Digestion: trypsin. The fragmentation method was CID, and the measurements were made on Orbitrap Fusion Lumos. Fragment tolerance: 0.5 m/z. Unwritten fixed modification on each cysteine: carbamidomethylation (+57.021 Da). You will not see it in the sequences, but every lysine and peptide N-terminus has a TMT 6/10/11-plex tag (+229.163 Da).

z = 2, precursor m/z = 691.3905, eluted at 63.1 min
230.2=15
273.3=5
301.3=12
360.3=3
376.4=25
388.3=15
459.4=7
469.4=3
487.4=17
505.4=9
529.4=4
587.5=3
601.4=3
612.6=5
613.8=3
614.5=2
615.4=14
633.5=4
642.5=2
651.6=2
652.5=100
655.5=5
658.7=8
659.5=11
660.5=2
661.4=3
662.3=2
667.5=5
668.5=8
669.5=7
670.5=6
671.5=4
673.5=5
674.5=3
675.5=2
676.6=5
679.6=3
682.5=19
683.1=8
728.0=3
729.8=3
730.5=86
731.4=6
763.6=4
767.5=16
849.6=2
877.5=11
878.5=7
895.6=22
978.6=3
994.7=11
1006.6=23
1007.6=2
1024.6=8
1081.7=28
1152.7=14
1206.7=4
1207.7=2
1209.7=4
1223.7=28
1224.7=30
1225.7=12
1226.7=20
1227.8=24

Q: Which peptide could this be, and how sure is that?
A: ASVQDFEK, 99%

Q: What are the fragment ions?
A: a(1) = 273.3 | b(1) = 301.3 | a(2) = 360.3 | y(1) = 376.4 | b(2) = 388.3 | a(3) = 459.4 | b(3)-H2O = 469.4 | b(3) = 487.4 | y(2) = 505.4 | a(4) = 587.5 | b(4) = 615.4 | y(3) = 652.5 | parent-H2O²⁺ = 682.5 | b(5) = 730.5 | b(5) iso1 = 731.4 | y(4) = 767.5 | a(6) = 849.6 | b(6) = 877.5 | y(5) = 895.6 | a(7) = 978.6 | y(6) = 994.7 | b(7) = 1006.6 | b(7) iso1 = 1007.6 | y(7) = 1081.7

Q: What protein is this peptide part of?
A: Transcription termination factor 3, mitochondrial (MTERF3, Q96E29), residues 405 to 412.

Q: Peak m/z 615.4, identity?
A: The identity of the m/z 615.4 peak is b(4): the first 4 residues (ASVQ), charge 1+.

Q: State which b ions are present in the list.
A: b1, b2, b3, b4, b5, b6 and b7.

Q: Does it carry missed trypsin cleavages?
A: None present.